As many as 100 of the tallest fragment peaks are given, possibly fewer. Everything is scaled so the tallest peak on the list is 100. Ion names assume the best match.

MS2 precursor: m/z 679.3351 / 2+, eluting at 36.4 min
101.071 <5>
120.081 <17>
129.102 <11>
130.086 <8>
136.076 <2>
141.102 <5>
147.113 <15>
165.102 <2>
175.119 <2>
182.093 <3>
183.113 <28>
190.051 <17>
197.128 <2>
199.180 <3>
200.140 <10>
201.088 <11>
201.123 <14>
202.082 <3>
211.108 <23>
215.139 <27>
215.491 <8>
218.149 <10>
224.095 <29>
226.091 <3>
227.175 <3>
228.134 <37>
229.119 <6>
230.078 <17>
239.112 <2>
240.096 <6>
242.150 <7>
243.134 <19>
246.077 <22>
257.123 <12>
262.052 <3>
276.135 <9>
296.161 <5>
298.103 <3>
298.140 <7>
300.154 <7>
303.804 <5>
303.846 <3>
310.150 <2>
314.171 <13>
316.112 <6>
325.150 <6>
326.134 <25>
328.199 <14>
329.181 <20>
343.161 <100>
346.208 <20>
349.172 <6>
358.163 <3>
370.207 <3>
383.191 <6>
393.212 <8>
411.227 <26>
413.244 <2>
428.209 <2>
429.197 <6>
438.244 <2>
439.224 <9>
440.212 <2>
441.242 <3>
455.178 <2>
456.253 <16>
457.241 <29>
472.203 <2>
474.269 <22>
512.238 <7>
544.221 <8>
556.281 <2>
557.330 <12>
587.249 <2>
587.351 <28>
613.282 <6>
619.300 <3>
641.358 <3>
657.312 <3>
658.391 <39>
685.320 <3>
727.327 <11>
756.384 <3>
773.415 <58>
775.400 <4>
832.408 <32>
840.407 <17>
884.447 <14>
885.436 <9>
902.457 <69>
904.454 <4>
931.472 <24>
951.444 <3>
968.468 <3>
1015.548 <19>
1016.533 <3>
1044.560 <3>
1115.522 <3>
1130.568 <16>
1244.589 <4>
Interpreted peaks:
101.071: imm Q
120.081: imm F
129.102: y1-H2O
130.086: y1-NH3
136.076: imm Y
147.113: y1
215.139: a2
243.134: b2
298.140: y5-H2O²⁺
349.172: y3
512.238: y4
613.282: y5
727.327: y6
840.407: y7
951.444: y8-NH3
968.468: y8
1244.589: y10
Candidates, best first:
  IEFQLNTYSDK, fairly confident
PTMs: none
Calculated monoisotopic mass: 1356.6561 Da
Error: -0.4 ppm
Intensity explained: 14%
Cleavages seen: 9 of 10
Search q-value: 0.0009
Residues the ladder does not order: S9-D10
Likely also present: LNDLEDALQQAK, charge 2, m/z 679.35; its peaks: y2 218.149, b2 228.134, b3 343.161, y3 346.208, y4 474.269, y5 587.351, y6 658.391, y7 773.415, y8 902.457, y9 1015.548, y10 1130.568

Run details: The biological source of the sample is Mus musculus. The sample: strain: C57BL/6; material: knee joint cartilage; health: osteoarthritis (anterior cruciate ligament transection). Protein digestion was performed with trypsin. The mass spectrometer was Q Exactive HF.